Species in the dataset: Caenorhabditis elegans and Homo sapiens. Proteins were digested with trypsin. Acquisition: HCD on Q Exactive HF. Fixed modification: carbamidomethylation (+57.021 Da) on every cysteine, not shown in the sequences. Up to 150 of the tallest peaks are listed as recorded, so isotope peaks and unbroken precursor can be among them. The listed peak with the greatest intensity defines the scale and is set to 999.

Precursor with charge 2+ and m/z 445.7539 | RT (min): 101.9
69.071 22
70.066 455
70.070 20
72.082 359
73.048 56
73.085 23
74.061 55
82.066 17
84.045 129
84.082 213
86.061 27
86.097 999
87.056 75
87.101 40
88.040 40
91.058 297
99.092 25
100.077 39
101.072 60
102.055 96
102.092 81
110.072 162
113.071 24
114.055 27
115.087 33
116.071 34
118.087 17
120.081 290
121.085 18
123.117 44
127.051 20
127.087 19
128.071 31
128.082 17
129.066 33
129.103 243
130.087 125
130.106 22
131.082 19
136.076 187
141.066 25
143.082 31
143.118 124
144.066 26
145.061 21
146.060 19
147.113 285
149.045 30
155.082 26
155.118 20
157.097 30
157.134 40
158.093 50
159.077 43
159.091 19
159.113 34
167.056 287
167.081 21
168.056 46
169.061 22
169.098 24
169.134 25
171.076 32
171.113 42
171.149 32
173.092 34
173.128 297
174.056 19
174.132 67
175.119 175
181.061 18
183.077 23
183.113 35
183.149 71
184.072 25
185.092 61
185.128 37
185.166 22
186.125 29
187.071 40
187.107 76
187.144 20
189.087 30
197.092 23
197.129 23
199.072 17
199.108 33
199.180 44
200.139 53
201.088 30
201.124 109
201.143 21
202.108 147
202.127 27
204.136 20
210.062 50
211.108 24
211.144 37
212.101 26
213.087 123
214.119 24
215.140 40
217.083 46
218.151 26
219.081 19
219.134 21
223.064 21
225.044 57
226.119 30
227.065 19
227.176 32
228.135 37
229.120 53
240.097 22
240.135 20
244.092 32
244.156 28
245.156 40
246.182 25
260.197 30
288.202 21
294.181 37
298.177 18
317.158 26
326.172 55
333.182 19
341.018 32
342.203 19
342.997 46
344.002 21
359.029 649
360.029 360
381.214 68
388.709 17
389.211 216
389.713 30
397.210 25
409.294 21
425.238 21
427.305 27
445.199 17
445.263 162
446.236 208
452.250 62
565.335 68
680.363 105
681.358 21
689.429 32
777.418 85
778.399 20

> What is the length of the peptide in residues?
8 residues in total.

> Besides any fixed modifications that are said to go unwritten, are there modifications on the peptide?
Negative.

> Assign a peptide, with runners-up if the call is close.
LPDIASFK - 0.99

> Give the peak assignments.
147.113  y1
294.181  y2
381.214  y3
452.250  y4
565.335  y5
680.363  y6
777.418  y7
389.211  y7++
211.144  b2
326.172  b3
129.103  y1-H2O
130.087  y1-NH3
183.149  a2
298.177  a3
397.210  internal PDIA
70.066  imm. P
84.082  imm. K-NH3
86.097  imm. L/I
88.040  imm. D
120.081  imm. F
87.101  imm. L/I 13C
121.085  imm. F 13C
130.106  y1-H2O 13C
389.713  y7++ 13C

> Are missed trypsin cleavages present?
Missed cleavages: none.

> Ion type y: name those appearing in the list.
y1, y2, y3, y4, y5, y6 and y7.

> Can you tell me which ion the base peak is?
The m/z 86.097 peak is imm. L/I, meaning the immonium ion of leucine or isoleucine.